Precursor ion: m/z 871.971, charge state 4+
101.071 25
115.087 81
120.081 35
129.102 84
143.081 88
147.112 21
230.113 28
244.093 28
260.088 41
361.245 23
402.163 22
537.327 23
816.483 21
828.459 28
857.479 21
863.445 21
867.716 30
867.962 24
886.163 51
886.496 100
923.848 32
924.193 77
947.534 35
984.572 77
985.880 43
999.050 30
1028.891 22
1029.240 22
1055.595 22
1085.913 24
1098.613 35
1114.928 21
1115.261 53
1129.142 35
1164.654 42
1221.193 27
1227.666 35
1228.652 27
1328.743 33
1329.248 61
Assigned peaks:
ion	m/z
y1	147.112
y3	361.245
y7	816.483
y9	984.572
y10	1098.613
y11	1227.666
y17++	999.050
y18++	1055.595
y19++	1129.142
y20++	1164.654
y21++	1221.193
y23++	1328.743
y23+++	886.163
y24+++	923.848
y25+++	947.534
y26+++	985.880
y29+++	1085.913
y30+++	1114.928
b2	143.081
b3	230.113
b5	402.163
y1-H2O	129.102
a2	115.087
precursor-NH3++++	867.716
int DQ	244.093
int SGD	260.088
immonium Q	101.071
immonium F	120.081
precursor-NH3++++ 13C	867.962
y23+++ 13C	886.496
y30+++ 13C	1115.261
y23++ 13C	1329.248
Proposed peptide: AASGDQDALSQLAFIKVDWLKENPANVIETLK
Certainty: fairly high, 90%
Elemental formula: C156H250N40O50
Bonds covered: 18 of 31
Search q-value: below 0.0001
Source protein: Sel1 domain protein repeat-containing protein (Amuc_2163, B2UPU2)
Precursor neutral mass: 3483.855 Da
Order not fixed by the main ion series: G4-D5, S10-Q11, K16-K21, P24-A25, N26-E29, T30-L31

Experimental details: The sample material stems from Akkermansia muciniphila ATCC BAA-835. Experimental condition: strain: MucT (ATCC BAA-835); material: cells; medium: basal medium; treatment: vehicle control; time: 21 h. Digestion of the proteins employed trypsin. Fragmentation: HCD; instrument: Orbitrap Exploris 480.